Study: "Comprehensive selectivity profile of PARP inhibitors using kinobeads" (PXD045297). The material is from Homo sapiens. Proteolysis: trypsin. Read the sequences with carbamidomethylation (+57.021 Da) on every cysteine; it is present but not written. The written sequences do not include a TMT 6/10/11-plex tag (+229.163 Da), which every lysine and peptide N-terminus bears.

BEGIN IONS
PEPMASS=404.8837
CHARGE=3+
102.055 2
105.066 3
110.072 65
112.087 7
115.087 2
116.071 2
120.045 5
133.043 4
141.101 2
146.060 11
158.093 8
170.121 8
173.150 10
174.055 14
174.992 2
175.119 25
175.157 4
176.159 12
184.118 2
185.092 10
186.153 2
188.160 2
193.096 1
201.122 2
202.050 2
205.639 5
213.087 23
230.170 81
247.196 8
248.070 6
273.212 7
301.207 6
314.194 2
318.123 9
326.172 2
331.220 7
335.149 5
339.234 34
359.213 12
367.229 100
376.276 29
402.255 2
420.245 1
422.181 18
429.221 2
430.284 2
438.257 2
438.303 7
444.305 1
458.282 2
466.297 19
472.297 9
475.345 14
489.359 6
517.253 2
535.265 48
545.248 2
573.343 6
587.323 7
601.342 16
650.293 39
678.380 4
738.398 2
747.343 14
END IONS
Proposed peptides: {"HVPDLSCR": "firm"}
PTMs: only the fixed ones | Chemical formula: C48[13C]4H86N15[15N]O15S | Bond coverage: 7 of 7 | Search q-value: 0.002 | Species: Homo sapiens | Order taken from the database: none
Fragment matches: 110.072 -> imm. H; 112.087 -> imm. R-NH3; 133.043 -> imm. C(cam); 158.093 -> y1-NH3; 175.119 -> y1; 184.118 -> b1²⁺; 185.092 -> int PD-CO; 201.122 -> int LS; 213.087 -> int PD; 230.170 -> cleaved tag; 248.070 -> int SC; 318.123 -> y2-NH3; 326.172 -> int PDL; 335.149 -> y2; 339.234 -> a1; 367.229 -> b1; 422.181 -> y3; 438.303 -> a2; 466.297 -> b2; 517.253 -> y4-H2O; 535.265 -> y4; 650.293 -> y5; 678.380 -> b4; 747.343 -> y6